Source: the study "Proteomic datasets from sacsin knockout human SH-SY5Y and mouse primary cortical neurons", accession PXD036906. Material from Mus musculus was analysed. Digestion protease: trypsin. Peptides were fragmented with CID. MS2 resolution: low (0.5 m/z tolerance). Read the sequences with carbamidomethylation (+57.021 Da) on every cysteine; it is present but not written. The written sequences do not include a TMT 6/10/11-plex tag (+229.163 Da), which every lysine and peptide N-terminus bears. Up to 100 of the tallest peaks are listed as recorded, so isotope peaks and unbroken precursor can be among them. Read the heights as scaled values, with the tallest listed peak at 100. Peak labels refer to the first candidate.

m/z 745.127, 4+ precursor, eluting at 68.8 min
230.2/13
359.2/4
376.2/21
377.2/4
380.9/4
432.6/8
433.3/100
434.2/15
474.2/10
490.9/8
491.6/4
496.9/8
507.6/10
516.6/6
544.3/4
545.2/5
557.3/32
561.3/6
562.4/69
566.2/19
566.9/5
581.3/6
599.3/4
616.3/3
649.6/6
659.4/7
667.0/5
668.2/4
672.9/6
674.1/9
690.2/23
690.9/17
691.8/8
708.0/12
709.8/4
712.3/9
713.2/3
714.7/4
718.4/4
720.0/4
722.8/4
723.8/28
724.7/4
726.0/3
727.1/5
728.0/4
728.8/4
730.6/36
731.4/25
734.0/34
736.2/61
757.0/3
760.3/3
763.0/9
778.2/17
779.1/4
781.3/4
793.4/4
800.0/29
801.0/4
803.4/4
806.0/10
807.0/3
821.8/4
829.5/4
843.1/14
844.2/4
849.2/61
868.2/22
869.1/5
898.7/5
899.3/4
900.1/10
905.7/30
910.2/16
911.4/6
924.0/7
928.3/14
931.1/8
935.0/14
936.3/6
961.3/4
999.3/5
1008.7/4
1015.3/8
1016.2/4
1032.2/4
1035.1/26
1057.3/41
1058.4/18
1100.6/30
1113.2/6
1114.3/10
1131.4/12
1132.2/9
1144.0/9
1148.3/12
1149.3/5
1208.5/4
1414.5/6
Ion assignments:
376.2	y1
377.2	y1 isotope
433.3	y2
434.2	y2 isotope
474.2	b2
544.3	y3-H2O
545.2	b3
562.4	y3
674.1	b4
778.2	y5
779.1	y5 isotope
793.4	b10²⁺
803.4	b5
924.0	y13²⁺
935.0	b13²⁺
1015.3	y15-H2O²⁺ or b7-NH3
1035.1	b15²⁺
1100.6	b16²⁺
1131.4	b8
1132.2	b8 isotope
Hits:
1. EDAEEQTVKPGPEEAMSEEGK [confident, 99%]
Cleavages seen: 12 of 20 | Source protein: Microtubule-associated protein 1A (Map1a, Q9QYR6) | Precursor neutral mass: 2976.479 Da | Order not fixed by the main ion series: E1-D2, Q6-V8, K9-P10, G11-E13, E14-A15, S17-E18